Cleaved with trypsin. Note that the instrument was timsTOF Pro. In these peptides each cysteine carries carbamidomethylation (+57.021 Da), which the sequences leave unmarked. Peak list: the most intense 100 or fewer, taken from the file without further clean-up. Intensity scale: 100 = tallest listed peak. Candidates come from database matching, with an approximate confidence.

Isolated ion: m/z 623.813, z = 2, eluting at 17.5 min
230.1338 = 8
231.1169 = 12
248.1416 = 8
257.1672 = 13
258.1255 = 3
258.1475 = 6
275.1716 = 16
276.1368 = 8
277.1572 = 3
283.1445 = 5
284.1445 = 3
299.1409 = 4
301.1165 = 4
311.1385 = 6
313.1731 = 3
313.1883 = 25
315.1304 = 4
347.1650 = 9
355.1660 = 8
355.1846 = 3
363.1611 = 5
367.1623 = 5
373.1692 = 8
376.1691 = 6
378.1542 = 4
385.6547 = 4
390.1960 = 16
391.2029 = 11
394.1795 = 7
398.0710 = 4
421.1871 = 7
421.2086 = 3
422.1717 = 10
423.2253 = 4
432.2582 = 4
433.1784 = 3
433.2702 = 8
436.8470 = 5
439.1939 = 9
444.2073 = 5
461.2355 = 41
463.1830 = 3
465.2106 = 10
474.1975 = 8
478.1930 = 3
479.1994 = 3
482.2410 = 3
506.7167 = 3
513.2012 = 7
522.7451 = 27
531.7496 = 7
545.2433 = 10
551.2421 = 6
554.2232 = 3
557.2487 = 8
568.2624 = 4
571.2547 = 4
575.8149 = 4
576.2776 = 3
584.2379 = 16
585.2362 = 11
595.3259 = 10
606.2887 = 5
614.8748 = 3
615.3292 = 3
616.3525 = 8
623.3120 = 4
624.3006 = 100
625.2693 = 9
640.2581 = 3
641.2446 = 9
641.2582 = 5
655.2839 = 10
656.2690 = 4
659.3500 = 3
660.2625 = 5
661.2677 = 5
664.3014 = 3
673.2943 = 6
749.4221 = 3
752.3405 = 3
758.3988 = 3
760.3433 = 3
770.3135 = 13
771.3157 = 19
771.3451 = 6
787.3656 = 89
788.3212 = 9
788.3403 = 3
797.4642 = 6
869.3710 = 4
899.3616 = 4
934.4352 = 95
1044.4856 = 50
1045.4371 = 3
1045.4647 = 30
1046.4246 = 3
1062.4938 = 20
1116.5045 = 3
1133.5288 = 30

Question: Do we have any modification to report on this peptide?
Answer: No modifications to list.

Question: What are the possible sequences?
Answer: LAQFYYADQK
Conf.: 0.99
Lower-ranked matches: nothing close

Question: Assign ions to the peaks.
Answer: y2 (275.1716), y3 (390.1960), y4 (461.2355), y6 (787.3656), y6^2 (394.1795), y7 (934.4352), y8 (1062.4938), y8^2 (531.7496), y9 (1133.5288), b3 (313.1883), y2-NH3 (258.1475), y3-NH3 (373.1692), y4-NH3 (444.2073), y8-H2O (1044.4856), y8-NH3 (1045.4647), y8-H2O^2 (522.7451), y9-NH3 (1116.5045), b5-NH3 (606.2887), int(QF-CO) (248.1416), int(QF) (276.1368), int(FY-CO) (283.1445), int(FY) (311.1385), int(ADQ) (315.1304), int(YADQ) (478.1930), int(YYAD) (513.2012), int(FYYA) (545.2433)

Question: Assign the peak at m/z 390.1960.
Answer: m/z 390.1960 = y3; the last 3 residues (DQK), charge 1+.